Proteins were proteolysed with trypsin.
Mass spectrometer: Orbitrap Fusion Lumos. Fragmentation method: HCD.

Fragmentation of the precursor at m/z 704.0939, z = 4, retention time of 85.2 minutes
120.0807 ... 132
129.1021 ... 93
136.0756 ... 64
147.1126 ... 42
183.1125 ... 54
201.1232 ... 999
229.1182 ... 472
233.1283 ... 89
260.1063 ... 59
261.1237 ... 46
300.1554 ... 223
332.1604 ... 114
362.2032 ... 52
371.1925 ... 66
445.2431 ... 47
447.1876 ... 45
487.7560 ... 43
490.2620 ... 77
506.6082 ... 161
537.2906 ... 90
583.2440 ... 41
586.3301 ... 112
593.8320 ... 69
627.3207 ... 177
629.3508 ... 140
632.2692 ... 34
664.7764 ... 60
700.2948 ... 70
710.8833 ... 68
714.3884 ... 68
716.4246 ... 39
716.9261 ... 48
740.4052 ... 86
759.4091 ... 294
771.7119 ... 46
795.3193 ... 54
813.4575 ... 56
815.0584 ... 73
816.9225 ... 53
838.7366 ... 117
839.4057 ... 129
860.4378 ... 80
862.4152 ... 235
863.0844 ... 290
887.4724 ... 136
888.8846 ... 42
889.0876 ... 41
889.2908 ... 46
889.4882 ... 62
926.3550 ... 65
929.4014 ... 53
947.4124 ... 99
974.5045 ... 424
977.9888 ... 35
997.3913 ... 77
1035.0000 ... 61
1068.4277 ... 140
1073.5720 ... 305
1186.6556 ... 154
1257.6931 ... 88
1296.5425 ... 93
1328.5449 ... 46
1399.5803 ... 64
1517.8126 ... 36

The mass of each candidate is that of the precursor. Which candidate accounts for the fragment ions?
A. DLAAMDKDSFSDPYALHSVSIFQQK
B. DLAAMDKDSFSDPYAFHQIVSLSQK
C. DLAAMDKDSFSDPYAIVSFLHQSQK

DLAAMDKDSFSDPYAIVSFLHQSQK, option C.

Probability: 0.99
Peak assignments:
  147.11 y(1)
  362.20 y(3)
  490.26 y(4)
  627.32 y(5)
  740.41 y(6)
  887.47 y(7)
  974.50 y(8)
  487.76 y(8)^2
  1073.57 y(9)
  537.29 y(9)^2
  1186.66 y(10)
  593.83 y(10)^2
  1257.69 y(11)
  629.35 y(11)^2
  710.88 y(12)^2
  1517.81 y(13)
  759.41 y(13)^2
  506.61 y(13)^3
  816.92 y(14)^2
  860.44 y(15)^2
  1035.00 y(18)^2
  815.06 y(21)^3
  838.74 y(22)^3
  862.42 y(23)^3
  229.12 b(2)
  300.16 b(3)
  371.19 b(4)
  947.41 b(9)
  1296.54 b(12)
  129.10 y(1)-18
  929.40 b(9)-18
  201.12 a(2)
  233.13 PY-28 internal
  261.12 PY internal
  332.16 PYA internal
  445.24 PYAI internal
  447.19 FSDP internal
  120.08 Imm-F
  136.08 Imm-Y